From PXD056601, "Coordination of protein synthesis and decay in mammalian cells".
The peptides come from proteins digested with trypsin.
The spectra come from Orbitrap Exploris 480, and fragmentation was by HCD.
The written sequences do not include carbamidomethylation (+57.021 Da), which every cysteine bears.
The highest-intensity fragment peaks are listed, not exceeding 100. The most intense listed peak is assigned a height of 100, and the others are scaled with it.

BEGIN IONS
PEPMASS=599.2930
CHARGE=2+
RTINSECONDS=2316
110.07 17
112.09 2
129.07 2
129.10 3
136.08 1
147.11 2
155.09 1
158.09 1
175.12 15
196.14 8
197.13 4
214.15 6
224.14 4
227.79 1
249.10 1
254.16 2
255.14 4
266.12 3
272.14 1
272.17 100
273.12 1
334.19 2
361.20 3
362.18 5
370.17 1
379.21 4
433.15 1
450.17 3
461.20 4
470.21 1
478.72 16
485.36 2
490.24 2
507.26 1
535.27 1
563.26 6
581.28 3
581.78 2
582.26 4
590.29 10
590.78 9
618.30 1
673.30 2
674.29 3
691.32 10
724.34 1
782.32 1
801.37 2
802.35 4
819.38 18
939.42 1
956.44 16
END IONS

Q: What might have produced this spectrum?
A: {"QIHQQLCDR": "near certain"}

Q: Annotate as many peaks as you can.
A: 175.12 y1 | 450.17 y3 | 563.26 y4 | 691.32 y5 | 819.38 y6 | 956.44 y7 | 478.72 y7++ | 379.21 b3 | 507.26 b4 | 158.09 y1-NH3 | 273.12 y2-NH3 | 433.15 y3-NH3 | 673.30 y5-H2O | 674.29 y5-NH3 | 801.37 y6-H2O | 802.35 y6-NH3 | 939.42 y7-NH3 | 470.21 y7-NH3++ | 224.14 b2-H2O | 361.20 b3-H2O | 362.18 b3-NH3 | 490.24 b4-NH3 | 618.30 b5-NH3 | 214.15 a2 | 590.29 p-H2O++ | 590.78 p-NH3++ | 266.12 internal HQ | 110.07 immonium H | 112.09 immonium R-NH3

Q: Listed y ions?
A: y1, y3, y4, y5, y6 and y7.

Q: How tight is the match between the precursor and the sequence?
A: Using the theoretical m/z of 599.2933, one obtains an error of -0.5 ppm.